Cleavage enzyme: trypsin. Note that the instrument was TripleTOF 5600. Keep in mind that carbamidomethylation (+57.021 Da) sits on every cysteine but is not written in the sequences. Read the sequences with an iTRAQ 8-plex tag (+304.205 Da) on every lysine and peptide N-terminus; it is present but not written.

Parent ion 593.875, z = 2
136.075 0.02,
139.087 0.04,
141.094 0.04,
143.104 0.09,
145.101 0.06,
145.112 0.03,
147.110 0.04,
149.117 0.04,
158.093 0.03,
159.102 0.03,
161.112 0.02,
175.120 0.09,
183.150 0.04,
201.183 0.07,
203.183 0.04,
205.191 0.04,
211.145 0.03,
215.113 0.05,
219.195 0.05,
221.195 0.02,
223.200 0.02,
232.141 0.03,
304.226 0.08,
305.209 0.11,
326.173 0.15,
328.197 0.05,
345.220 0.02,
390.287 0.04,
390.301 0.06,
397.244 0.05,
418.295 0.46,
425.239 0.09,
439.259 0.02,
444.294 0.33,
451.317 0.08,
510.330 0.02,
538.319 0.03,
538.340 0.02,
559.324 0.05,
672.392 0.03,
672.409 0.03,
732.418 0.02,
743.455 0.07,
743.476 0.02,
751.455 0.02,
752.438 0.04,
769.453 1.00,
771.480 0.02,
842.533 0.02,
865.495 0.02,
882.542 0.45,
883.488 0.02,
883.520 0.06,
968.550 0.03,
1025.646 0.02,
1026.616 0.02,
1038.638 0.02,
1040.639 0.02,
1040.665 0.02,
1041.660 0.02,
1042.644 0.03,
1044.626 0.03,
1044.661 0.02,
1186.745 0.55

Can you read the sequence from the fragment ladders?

The precursor m/z of 593.875 at charge 2+ translates to a neutral mass of 1185.735 Da.

With water plus a proton (19.018) as the starting point, the y ladder from the C-terminus reads:
y1 175.120: +156.102 = R
y2 232.141: +57.021 = G
y3 345.220: +113.079 = L/I
y4 444.294: +99.074 = V
y5 559.324: +115.030 = D
y6 672.409: +113.085 = L/I
y7 769.453: +97.044 = P
MH+ minus the last y ion: 417.29 = L/I with the terminal +304.21

b-ion ladder, read starting at the N-terminus, from a single proton (1.007):
b1 418.295: +417.288 = L/I with the terminal +304.21
b? 743.455: +325.160 = a stretch that the mass alone does not identify
b? 842.533: +99.078 = V
MH+ less water exceeds the last b ion by 326.20, corresponding to a stretch that the mass alone does not identify

The sequence assigned to this spectrum is LPLDVLGR, and its computed mass is 1185.739 Da. Caveat: nothing in these steps tells L from I.

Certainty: confident
Fragment ions: 769.453 is y7, 1186.745 is precursor, 418.295 is b1, 444.294 is y4, 326.173 is int PLD, 425.239 is int PLDV, 175.120 is y1, 743.455 is b4, 390.301 is a1, 328.197 is y3-NH3, 215.113 is y2-NH3, 559.324 is y5, 183.150 is int PL-CO, 752.438 is y7-NH3, 158.093 is y1-NH3, 672.409 is y6, 211.145 is int PL, 232.141 is y2, 345.220 is y3, 751.455 is y7-H2O, 842.533 is b5